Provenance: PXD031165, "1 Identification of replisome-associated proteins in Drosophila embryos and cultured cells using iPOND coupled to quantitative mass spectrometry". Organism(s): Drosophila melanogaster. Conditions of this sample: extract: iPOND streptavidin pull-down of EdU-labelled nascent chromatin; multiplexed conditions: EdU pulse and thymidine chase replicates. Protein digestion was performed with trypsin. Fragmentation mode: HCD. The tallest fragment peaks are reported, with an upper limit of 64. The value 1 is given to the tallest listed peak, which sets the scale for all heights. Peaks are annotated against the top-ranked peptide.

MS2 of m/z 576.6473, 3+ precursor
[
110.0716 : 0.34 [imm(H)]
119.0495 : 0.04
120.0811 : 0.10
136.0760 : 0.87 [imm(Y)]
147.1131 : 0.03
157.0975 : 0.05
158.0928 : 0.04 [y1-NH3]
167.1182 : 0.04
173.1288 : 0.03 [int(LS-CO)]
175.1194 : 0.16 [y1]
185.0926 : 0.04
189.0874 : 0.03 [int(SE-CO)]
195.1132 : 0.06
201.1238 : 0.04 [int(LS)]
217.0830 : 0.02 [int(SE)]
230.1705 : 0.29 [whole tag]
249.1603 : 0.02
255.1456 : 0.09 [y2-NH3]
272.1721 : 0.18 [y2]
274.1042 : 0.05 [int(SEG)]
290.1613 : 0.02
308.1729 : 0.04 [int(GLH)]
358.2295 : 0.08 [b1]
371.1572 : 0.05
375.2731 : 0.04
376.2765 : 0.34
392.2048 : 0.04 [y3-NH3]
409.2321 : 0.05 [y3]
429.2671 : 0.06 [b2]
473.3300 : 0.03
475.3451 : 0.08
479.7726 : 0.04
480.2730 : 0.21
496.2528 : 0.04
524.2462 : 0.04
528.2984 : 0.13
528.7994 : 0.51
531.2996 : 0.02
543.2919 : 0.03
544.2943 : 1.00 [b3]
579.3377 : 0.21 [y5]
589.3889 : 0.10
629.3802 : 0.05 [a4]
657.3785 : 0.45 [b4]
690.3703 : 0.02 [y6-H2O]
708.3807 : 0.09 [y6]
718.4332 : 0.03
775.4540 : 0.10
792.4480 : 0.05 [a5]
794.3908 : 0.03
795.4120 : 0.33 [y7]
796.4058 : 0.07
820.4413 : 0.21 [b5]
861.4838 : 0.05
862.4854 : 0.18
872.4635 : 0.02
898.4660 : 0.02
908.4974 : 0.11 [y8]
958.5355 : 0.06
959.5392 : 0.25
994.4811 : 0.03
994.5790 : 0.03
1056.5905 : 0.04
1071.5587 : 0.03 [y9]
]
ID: [TMT6plex]-QADIYLSEGLHPR
Reliability: firm, 99%
Competing matches: -
Theoretical neutral mass: 1726.9205 Da; Explained intensity: 62%; Protein match: Chaperonin containing TCP1 subunit 6 (CCT6, Q9VXQ5); Species: Drosophila melanogaster; Neutral mass: 1726.920 Da; Order not shown by the fragments: G9-L10